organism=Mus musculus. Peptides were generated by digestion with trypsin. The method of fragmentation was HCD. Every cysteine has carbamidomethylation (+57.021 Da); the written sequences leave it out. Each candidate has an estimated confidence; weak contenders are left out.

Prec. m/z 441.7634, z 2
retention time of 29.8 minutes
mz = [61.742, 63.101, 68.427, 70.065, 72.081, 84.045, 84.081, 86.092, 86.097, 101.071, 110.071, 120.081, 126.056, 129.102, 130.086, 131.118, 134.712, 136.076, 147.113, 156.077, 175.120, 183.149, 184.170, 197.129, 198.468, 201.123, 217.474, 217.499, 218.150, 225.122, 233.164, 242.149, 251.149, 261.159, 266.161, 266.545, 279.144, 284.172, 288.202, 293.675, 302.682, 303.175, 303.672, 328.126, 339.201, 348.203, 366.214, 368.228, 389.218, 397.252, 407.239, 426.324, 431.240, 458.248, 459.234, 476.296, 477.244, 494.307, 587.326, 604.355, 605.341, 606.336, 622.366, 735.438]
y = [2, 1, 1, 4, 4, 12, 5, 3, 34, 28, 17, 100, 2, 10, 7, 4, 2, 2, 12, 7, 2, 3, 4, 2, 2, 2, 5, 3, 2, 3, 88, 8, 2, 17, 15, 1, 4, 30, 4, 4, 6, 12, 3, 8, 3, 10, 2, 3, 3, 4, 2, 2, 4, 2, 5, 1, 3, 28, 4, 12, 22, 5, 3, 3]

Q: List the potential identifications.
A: FLQPIHK
P(correct): 0.99

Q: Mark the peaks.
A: 147.113 = y1, 284.172 = y2, 397.252 = y3, 494.307 = y4, 622.366 = y5, 368.228 = y6^2+, 261.159 = b2, 389.218 = b3, 129.102 = y1-H2O, 130.086 = y1-NH3, 266.161 = y2-H2O, 476.296 = y4-H2O, 605.341 = y5-NH3, 303.175 = y5-NH3^2+, 233.164 = a2, 242.149 = int. LQ, 251.149 = int. IH, 339.201 = int. LQP, 348.203 = int. PIH, 70.065 = immonium P, 84.045 = immonium Q-NH3, 84.081 = immonium K-NH3, 86.097 = immonium L/I, 101.071 = immonium Q, 110.071 = immonium H, 120.081 = immonium F

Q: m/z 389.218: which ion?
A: For m/z 389.218, the assignment is b3: the first 3 residues (FLQ), charge 1+.

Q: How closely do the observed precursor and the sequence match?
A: The calculated m/z comes out at 441.7634, for an error of -0.1 ppm.

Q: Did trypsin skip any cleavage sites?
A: No missed cleavages.